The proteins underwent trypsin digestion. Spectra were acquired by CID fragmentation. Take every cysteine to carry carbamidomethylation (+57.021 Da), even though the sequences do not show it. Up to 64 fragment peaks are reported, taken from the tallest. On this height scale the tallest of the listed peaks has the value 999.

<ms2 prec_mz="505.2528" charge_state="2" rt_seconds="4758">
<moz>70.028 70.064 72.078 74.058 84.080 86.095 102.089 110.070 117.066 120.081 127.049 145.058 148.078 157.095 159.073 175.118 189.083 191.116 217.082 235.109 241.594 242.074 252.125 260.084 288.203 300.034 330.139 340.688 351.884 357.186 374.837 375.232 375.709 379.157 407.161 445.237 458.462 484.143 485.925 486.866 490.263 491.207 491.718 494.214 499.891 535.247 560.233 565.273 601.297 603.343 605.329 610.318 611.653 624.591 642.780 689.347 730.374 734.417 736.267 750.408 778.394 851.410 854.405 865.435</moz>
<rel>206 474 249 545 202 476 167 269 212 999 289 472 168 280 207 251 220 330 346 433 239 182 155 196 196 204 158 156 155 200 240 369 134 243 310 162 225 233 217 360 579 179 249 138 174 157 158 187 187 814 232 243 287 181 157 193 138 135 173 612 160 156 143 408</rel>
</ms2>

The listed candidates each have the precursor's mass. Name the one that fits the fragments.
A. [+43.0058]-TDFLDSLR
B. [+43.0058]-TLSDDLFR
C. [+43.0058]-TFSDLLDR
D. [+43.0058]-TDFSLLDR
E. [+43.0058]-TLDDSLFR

A, which is [+43.0058]-TDFLDSLR.

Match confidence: 90%
Ion assignments:
y1+ +R 175.118
y2+ +L 288.203
y3+ +S 375.232
y4+ +D 490.263
y5+ +L 603.343
y6+ +F 750.408
y6++ 375.709
y7+ +D 865.435
b1+ +[+43.0058]-T 145.058
b2+ +D 260.084
b3+ +F 407.161
b2-H2O+ 242.074
a1+ 117.066
a3+ 379.157
T immonium 74.058
L/I immonium 86.095
F immonium 120.081